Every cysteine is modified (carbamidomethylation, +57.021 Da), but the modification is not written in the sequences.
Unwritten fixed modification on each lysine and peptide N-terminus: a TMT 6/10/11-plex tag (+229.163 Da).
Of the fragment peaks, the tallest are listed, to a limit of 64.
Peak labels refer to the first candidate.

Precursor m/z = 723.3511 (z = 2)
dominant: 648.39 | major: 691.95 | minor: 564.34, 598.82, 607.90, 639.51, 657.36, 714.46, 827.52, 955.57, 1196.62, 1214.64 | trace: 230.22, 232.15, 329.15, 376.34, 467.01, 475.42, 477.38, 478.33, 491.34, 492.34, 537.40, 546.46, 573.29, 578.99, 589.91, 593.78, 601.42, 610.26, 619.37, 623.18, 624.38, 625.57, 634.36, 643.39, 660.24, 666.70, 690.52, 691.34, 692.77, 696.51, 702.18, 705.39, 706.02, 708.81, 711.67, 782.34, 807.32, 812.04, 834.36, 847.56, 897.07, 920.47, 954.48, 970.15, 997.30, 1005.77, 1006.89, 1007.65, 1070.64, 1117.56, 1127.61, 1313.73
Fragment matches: 376.34 is y(4)+; 491.34 is y(5)+; 492.34 is b(2)+; 619.37 is y(6)+; 639.51 is b(3)+; 696.51 is b(4)+; 714.46 is p-H2O++; 827.52 is b(5)+; 954.48 is y(9)+; 955.57 is b(6)+; 1070.64 is b(7)+; 1117.56 is y(10)+; 1127.61 is b(8)+; 1196.62 is b(9)-H2O+; 1214.64 is b(9)+; 1313.73 is b(10)+
Candidate: VYFGMQDGSVN
Match confidence: 99%
Mods: only the fixed ones; Elemental formula: C61[13C]4H97N14[15N]O20S; Calculated monoisotopic mass: 1444.6860 Da; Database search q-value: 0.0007; Protein's organism: Homo sapiens; Measured neutral mass: 1444.688 Da

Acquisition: The sample comes from Homo sapiens. Cleaved with trypsin. Spectra were recorded on Orbitrap Fusion Lumos using CID fragmentation. The fragment scans are low resolution (about ±0.5 m/z).